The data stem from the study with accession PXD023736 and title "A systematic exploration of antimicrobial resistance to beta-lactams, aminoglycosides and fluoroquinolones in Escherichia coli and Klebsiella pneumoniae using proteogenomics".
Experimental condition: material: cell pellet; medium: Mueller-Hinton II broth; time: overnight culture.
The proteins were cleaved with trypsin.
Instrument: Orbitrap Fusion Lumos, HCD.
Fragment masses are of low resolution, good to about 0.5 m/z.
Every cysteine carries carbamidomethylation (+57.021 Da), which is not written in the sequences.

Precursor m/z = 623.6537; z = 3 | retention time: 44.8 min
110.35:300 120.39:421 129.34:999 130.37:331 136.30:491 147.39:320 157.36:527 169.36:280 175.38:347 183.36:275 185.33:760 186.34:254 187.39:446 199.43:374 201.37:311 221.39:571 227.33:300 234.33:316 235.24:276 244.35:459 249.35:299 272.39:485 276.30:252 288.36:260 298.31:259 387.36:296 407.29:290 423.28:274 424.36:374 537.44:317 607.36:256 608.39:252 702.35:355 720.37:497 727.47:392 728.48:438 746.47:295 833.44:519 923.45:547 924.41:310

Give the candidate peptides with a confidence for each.
M[+15.9949]KDIDTLISNNALW[+3.9949]SK
Posterior probability: 90%
Lower-ranked matches: -

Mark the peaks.
147.39 = y1 | 234.33 = y2 | 424.36 = y3 | 537.44 = y4 | 923.45 = y8 | 276.30 = b2 | 720.37 = b6 | 833.44 = b7 | 407.29 = y3-NH3 | 924.41 = y8 isotope

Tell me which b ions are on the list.
b2, b6 and b7.

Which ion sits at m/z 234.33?
At m/z 234.33 the ion is y2, which denotes the last 2 residues (SK), charge 1+.